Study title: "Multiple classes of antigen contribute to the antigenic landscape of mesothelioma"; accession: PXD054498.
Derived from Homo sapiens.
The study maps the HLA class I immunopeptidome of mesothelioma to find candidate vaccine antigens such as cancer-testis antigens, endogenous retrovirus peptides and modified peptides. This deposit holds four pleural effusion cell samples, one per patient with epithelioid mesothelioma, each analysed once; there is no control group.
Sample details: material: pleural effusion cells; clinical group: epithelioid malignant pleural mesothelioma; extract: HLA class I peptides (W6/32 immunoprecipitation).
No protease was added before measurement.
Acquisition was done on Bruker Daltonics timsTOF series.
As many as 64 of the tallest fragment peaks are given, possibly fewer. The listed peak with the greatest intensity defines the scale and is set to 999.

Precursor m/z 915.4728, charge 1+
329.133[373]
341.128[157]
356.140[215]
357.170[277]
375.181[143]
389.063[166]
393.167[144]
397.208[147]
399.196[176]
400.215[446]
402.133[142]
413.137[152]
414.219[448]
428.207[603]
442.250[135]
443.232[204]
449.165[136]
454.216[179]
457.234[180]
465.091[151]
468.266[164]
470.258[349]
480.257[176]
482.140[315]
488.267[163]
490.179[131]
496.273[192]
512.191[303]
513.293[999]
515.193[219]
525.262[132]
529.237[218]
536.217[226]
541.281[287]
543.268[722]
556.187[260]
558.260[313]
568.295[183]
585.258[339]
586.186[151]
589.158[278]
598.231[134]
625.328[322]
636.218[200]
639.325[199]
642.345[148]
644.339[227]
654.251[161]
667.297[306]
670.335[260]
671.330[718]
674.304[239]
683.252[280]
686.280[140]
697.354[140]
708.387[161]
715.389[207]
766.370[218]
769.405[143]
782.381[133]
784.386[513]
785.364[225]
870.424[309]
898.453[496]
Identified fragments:
375.18	y3 +NEL
488.27	y4 +L
674.30	y6 +DA
357.17	b3 +LQD
428.21	b4 +A
541.28	b5 +L
784.39	b7 +NE
470.26	y4-18
785.36	y7-17
766.37	b7-18
400.22	a4
513.29	a5
898.45	parent-17
Suggested sequence: LQDALNEL
Certainty: 70%
Also possible: GELGALENL [20%]